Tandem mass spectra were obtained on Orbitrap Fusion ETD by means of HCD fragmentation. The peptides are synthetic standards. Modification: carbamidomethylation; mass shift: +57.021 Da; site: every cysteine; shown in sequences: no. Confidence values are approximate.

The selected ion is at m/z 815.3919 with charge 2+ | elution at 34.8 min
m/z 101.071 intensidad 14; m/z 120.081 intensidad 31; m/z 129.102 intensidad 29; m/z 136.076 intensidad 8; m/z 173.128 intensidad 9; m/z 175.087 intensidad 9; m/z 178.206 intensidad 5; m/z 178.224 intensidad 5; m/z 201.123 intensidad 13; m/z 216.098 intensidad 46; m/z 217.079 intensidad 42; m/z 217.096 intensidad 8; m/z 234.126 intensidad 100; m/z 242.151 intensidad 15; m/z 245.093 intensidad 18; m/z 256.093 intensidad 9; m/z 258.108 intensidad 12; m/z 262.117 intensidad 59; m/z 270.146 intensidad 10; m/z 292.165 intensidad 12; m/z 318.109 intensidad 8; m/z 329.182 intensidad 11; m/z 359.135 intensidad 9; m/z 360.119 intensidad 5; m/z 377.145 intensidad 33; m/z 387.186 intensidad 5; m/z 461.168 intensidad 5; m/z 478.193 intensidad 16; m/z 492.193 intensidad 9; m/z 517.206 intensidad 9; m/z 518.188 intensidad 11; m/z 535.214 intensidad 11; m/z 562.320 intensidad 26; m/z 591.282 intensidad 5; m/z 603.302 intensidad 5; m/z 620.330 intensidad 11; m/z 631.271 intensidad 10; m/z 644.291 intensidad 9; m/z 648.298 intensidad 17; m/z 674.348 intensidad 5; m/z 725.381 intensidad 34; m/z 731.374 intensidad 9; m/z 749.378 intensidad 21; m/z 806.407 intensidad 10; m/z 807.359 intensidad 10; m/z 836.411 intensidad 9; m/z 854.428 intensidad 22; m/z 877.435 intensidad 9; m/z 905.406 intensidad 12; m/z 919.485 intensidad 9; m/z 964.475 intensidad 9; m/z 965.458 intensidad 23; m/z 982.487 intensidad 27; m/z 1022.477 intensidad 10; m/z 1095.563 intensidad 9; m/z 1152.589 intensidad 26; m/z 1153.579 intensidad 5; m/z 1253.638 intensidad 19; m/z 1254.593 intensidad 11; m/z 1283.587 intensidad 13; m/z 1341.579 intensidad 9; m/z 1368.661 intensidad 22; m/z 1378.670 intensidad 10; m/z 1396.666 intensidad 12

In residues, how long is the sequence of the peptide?
A total of 14 residues.

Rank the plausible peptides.
NFDTGLQEYKSLQS (secure)

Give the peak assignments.
562.320 y5; 725.381 y6; 854.428 y7; 982.487 y8; 1095.563 y9; 1152.589 y10; 1253.638 y11; 1368.661 y12; 262.117 b2; 377.145 b3; 478.193 b4; 535.214 b5; 648.298 b6; 905.406 b8; 1283.587 b11; 1396.666 b12; 216.098 y2-H2O; 217.079 y2-NH3; 329.182 y3-H2O; 836.411 y7-H2O; 964.475 y8-H2O; 965.458 y8-NH3; 245.093 b2-NH3; 359.135 b3-H2O; 360.119 b3-NH3; 461.168 b4-NH3; 517.206 b5-H2O; 518.188 b5-NH3; 631.271 b6-NH3; 1378.670 b12-H2O; 234.126 a2; 173.128 internal SL-CO; 201.123 internal SL; 242.151 internal LQ; 258.108 internal QE; 292.165 internal YK; 387.186 internal DTGL; 101.071 imm Q; 120.081 imm F; 136.076 imm Y; 1153.579 y10 isotope

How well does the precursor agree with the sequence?
Against the calculated m/z of 815.3914, the error is +0.6 ppm.

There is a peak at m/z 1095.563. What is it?
The ion observed at m/z 1095.563 is y9. It represents the last 9 residues (LQEYKSLQS), charge 1+.

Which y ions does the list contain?
y5, y6, y7, y8, y9, y10, y11 and y12.